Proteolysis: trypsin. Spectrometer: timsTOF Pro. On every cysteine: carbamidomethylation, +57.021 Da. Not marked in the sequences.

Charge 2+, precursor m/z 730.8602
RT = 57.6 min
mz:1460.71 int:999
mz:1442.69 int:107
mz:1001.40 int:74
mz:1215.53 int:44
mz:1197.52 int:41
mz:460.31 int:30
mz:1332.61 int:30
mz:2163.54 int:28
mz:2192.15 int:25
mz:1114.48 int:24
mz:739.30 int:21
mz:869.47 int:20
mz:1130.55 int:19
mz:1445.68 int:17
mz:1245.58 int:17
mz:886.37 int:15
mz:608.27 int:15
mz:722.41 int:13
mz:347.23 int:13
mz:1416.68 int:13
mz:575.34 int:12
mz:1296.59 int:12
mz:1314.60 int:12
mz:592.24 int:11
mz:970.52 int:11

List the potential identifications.
KSDCTFFDLTVK, 0.99

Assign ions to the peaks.
347.23 y3, 460.31 y4, 575.34 y5, 592.24 b5, 608.27 b10++, 722.41 y6, 739.30 b6, 869.47 y7, 886.37 b7, 970.52 y8, 1001.40 b8, 1114.48 b9, 1130.55 y9, 1197.52 b10-H2O, 1215.53 b10, 1245.58 y10, 1296.59 b11-H2O, 1314.60 b11, 1332.61 y11, 1460.71 precursor

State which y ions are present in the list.
y3, y4, y5, y6, y7, y8, y9, y10 and y11.

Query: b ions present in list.
b5, b6, b7, b8, b9, b10 and b11.

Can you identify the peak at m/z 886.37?
At m/z 886.37: b7, corresponding to the first 7 residues (KSDCTFF), charge 1+.

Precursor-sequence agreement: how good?
The deviation from the calculated m/z of 730.8581 is +2.8 ppm.